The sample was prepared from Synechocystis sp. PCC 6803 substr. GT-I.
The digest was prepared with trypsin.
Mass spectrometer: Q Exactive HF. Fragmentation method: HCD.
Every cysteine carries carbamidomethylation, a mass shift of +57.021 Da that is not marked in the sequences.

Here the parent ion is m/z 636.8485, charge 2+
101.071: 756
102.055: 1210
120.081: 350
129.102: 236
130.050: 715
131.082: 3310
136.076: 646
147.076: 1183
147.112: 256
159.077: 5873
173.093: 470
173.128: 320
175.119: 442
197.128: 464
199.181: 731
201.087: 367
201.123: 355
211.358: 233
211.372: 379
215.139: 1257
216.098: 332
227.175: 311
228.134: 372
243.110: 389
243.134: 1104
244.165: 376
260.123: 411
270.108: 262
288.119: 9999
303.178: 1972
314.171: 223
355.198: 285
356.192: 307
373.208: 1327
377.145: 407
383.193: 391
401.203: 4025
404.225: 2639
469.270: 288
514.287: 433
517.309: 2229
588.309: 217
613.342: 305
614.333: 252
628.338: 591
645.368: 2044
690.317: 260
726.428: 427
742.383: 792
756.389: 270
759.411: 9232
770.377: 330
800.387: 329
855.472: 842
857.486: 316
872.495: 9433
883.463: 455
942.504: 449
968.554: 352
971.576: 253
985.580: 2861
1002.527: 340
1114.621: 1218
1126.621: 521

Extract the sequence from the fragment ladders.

The precursor ion (m/z 636.8485, charge 2+) has a neutral mass of 1271.682 Da.

y series | from C-terminus | start H2O + H+ (19.018):
y1 147.076: +128.058 = Q
y2 303.178: +156.102 = R
y3 404.225: +101.047 = T
y4 517.309: +113.084 = L/I
y5 645.368: +128.059 = Q
y6 759.411: +114.043 = N
y7 872.495: +113.084 = L/I
y8 985.580: +113.085 = L/I
y9 1114.621: +129.041 = E
Interval from the last y ion to the full peptide (MH+): 158.07 = possibly A + S, or G + T

Here is the b series, read from the N-terminus and starting from a proton (1.007):
b2 159.077: +158.070 = possibly A + S, or G + T
b3 288.119: +129.042 = E
b4 401.203: +113.084 = L/I
b5 514.287: +113.084 = L/I
b7 756.389: +242.102 = possibly N + Q
b? 1126.621: +370.232 = residues not identified by this step
Taking water and the last b ion from MH+ leaves 128.06 = Q

The steps fix [158.070 Da]ELLNQLTRQ, where a mass stands for residues that they leave open. L is written for L/I.

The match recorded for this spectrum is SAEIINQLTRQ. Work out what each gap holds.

SA accounts for the 158.070 gap (calc. 158.069).
The whole peptide comes to 1271.683 Da, against 1271.682 measured.

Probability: 99%
Interpreted peaks: 101.071 = imm Q; 102.055 = imm E; 130.050 = y1-NH3; 131.082 = a2; 147.076 = y1; 159.077 = b2; 173.093 = int AE-CO; 197.128 = int LT-H2O; 199.181 = int II-CO; 201.087 = int AE; 215.139 = int LT; 227.175 = int II; 228.134 = int IN; 243.110 = int NQ; 243.134 = int EI; 260.123 = a3; 270.108 = b3-H2O; 288.119 = b3; 303.178 = y2; 314.171 = int AEI; 356.192 = int INQ; 373.208 = a4; 383.193 = b4-H2O; 401.203 = b4; 404.225 = y3; 514.287 = b5; 517.309 = y4; 645.368 = y5; 742.383 = y6-NH3; 756.389 = b7; 759.411 = y6; 855.472 = y7-NH3; 872.495 = y7; 968.554 = y8-NH3; 985.580 = y8; 1114.621 = y9; 1126.621 = b10